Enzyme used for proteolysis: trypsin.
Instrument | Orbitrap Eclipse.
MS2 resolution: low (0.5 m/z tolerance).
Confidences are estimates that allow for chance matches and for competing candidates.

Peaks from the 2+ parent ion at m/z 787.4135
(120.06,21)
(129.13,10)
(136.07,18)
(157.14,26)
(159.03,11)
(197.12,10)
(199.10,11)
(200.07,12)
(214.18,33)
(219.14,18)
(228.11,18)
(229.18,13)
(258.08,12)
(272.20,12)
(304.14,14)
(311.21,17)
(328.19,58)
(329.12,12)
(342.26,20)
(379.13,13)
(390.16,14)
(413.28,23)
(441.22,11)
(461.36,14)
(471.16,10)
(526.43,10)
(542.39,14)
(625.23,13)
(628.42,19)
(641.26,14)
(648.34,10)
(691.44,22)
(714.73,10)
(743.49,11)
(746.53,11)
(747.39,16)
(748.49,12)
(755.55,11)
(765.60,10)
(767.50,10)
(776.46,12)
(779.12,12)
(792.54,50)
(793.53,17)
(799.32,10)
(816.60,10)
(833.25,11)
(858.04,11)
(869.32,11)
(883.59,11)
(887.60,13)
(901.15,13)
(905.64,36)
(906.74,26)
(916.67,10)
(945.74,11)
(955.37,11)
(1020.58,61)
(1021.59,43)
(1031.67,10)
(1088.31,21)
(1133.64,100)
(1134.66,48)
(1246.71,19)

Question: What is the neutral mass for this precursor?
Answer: Subtract 1.00728 from the m/z and multiply the result by 2: 1572.812 Da.

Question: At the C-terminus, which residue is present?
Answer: R, arginine.

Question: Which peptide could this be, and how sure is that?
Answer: VNNILDLTTEASQR, 99%

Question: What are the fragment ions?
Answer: y10 1133.64, y9 1020.58, b3 328.19, y7 792.54, y10 13C 1134.66, y9 13C 1021.59, y8 905.64, b2 214.18, y8 13C 906.74, y1-H2O 157.14, a4 413.28, y6 691.44, y11 1246.71, y7 13C 793.53, b3-NH3 311.21, y3 390.16, y4 461.36, b8 883.59, b4 441.22, a5 526.43, b2-NH3 197.12

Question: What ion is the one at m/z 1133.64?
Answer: At m/z 1133.64: y10, corresponding to the last 10 residues (LDLTTEASQR), charge 1+.

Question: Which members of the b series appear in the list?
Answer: b2, b3, b4 and b8.